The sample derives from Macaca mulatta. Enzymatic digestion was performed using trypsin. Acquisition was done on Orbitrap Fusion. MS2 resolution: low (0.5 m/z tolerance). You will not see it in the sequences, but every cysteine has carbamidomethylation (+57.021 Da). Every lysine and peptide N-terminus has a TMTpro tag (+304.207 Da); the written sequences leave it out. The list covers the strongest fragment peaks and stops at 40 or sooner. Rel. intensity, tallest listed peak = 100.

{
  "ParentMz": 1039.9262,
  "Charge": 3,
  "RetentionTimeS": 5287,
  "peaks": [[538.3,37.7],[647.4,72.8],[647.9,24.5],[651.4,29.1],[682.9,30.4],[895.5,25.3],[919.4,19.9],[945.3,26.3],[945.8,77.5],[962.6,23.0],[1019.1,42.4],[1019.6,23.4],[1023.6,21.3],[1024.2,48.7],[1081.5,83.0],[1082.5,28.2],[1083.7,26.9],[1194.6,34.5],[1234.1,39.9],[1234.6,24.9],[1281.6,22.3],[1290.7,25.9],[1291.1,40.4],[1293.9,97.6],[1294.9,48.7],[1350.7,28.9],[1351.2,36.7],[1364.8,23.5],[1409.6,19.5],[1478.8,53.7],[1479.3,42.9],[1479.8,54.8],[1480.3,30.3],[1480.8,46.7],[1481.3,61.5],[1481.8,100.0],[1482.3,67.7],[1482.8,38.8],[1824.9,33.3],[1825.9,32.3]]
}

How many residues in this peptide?
A total of 21 residues.

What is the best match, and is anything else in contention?
IFSNEADLSGASQEAPLKLSK - secure, 99%

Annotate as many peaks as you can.
538.3 -> y2 +SK, 651.4 -> y3 +L, 1083.7 -> y4 +K, 1293.9 -> y6 +PL, 647.4 -> y6++, 1364.8 -> y7 +A, 682.9 -> y7++, 919.4 -> y12++, 962.6 -> y13++ +S, 1019.1 -> y14++ +L, 1351.2 -> y20++, 895.5 -> b5, 1081.5 -> b7 +AD, 1194.6 -> b8 +L, 1281.6 -> b9 +S, 1409.6 -> b11 +GA, 1824.9 -> b15, 1234.6 -> b18++ +PLK, 1291.1 -> b19++ +L, 1082.5 -> b7 isotope, 1294.9 -> y6 isotope, 1825.9 -> b15 isotope

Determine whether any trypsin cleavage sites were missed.
After K18; 1 in total.

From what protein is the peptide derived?
Alpha-1-antitrypsin (LOC701220, A0A5F8ANV5), residues 336 to 356.

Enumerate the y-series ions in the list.
y2, y3, y4, y6, y7, y12, y13, y14 and y20.